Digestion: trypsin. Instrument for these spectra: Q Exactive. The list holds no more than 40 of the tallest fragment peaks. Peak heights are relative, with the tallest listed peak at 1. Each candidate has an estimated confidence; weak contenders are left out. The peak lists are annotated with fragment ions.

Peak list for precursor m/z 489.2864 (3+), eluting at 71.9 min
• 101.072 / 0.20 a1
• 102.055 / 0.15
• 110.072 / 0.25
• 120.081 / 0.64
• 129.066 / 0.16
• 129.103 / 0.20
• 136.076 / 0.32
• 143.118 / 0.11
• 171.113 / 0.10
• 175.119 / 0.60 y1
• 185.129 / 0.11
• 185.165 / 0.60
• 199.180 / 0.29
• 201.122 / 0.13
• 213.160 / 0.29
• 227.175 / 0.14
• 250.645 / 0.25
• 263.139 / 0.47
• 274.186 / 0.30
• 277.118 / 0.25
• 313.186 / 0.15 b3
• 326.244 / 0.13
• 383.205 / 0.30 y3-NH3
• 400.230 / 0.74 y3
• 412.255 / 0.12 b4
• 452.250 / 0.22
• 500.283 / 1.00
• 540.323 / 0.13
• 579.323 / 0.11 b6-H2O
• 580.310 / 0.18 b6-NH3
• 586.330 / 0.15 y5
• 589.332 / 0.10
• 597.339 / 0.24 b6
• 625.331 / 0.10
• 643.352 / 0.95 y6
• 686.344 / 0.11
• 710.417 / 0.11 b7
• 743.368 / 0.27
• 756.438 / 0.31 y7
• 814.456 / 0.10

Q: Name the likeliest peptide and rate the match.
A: QALVQGLLGSVPQR
Confidence: confident